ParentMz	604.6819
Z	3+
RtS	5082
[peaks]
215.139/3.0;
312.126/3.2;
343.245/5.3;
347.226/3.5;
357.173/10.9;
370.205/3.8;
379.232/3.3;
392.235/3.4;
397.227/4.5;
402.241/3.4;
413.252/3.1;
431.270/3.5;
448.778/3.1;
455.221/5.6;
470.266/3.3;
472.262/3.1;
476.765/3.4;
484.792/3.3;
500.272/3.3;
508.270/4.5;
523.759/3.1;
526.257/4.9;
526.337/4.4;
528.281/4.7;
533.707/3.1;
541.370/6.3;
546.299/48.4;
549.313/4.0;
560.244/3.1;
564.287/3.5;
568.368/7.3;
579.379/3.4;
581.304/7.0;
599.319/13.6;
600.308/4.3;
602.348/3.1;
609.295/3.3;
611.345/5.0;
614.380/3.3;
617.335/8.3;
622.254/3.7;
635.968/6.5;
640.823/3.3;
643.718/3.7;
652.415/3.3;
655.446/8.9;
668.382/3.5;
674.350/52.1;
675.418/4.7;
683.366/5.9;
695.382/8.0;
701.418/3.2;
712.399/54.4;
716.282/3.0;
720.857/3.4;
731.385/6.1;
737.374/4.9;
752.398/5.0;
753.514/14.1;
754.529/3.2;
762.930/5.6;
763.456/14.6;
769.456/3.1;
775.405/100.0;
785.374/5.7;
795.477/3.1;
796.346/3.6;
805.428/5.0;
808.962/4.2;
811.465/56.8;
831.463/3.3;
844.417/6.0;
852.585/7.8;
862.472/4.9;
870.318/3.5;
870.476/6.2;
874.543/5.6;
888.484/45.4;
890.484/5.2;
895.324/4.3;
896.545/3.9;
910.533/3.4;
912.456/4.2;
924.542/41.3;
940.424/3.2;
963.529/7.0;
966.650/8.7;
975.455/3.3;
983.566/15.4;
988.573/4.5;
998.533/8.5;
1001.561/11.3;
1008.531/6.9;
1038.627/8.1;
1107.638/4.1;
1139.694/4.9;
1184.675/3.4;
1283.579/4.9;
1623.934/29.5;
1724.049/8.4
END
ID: KNVAGEIVLITGAGSGLGR
How sure: secure, 99%
Modifications: none | Elemental formula: C78H138N24O25 | Theoretical neutral mass: 1811.0265 Da | Precursor error: -1.4 ppm | Intensity explained: 56% | Taxon: Homo sapiens | Measured neutral mass: 1811.024 Da
Annotated peaks:
y4: 402.24
y6: 546.30
y7: 617.34
y8: 674.35
y9: 775.41
y10: 888.48
y11: 1001.56
b4: 413.25
b5: 470.27
b6: 599.32
b7: 712.40
b8: 811.47
b9: 924.54
y6-H2O: 528.28
y7-NH3: 600.31
y10-H2O: 870.48
y11-H2O: 983.57
b6-H2O: 581.30
b7-NH3: 695.38
b8-H2O^2+: 397.23
int(IT): 215.14
int(VAGE): 357.17

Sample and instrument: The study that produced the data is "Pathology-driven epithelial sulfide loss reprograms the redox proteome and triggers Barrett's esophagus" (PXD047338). The biological material was derived from Homo sapiens. The sample: material: esophageal biopsy. Protein digestion was performed with trypsin. Source instrument: timsTOF Pro 2.